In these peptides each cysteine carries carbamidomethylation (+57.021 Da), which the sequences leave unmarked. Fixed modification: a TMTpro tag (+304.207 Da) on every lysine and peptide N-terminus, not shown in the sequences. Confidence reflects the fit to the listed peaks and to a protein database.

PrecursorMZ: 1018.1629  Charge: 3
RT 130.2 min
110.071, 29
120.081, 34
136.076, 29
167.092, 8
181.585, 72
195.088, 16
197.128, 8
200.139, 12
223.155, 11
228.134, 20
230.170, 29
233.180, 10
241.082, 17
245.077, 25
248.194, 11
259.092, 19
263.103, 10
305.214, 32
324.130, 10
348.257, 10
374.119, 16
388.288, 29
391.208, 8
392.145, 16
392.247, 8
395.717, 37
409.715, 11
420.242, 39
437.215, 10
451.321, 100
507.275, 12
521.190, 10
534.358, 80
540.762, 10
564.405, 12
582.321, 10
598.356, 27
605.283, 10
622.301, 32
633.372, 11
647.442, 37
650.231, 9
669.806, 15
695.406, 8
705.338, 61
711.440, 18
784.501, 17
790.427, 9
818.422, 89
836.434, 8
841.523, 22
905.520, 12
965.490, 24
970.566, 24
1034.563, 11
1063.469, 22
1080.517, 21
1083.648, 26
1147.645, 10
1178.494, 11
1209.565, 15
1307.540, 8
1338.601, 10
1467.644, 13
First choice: DSDT(ph)IFDEEELNIIEGHIM(ox)K [0.99]
Elemental formula: C117[13C]14H209N26[15N]4O48PS
Matched intensity: 74%
Backbone bonds with an ion: 12 of 19
From protein: Serine/threonine protein kinase, putative (PF3D7_1356800, Q8IDD4)
Residues: 3696-3715
Species: Plasmodium falciparum
Order not shown by the fragments: T4-F6, E9-I13, G16-H17
Peak annotations: [(110.071, "immonium H"), (120.081, "immonium F"), (167.092, "internal GH-28"), (195.088, "internal GH"), (200.139, "internal LN-28"), (228.134, "internal LN"), (241.082, "internal EE-18"), (245.077, "internal DE"), (259.092, "internal EE"), (263.103, "internal FD"), (305.214, "whole tag"), (324.130, "internal EGH"), (374.119, "internal DEE"), (392.145, "internal FDE"), (392.247, "a1"), (420.242, "b1"), (437.215, "internal IEGH"), (451.321, "y1"), (507.275, "b2"), (521.190, "internal FDEE"), (534.358, "y2-64"), (598.356, "y2"), (622.301, "b3"), (647.442, "y3-64"), (705.338, "b4-98"), (711.440, "y3"), (784.501, "y4-64"), (818.422, "b5-98"), (841.523, "y5-64"), (905.520, "y5"), (965.490, "b6-98"), (970.566, "y6-64"), (1034.563, "y6"), (1063.469, "b6"), (1080.517, "b7-98"), (1083.648, "y7-64"), (1147.645, "y7"), (1178.494, "b7"), (1209.565, "b8-98"), (1307.540, "b8"), (1338.601, "b9-98"), (1467.644, "b10-98")]

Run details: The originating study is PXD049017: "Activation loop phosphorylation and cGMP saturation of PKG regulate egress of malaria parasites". The material is from Plasmodium falciparum 3D7. The sample: strain: 3D7; material: schizonts; treatment: compound 2 for 2 h then washout for 15 min; extract: phosphopeptides (SMOAC TiO2 and Fe-NTA), high pH reversed-phase fraction; tmt mix: PKG-GFP control, pkg T695A and pkg T695E lines (rapamycin treated), 3 biological x 2 technical replicates; fraction: 4. Proteolytic enzyme: trypsin. Spectra were acquired by HCD fragmentation; the instrument was Orbitrap Eclipse.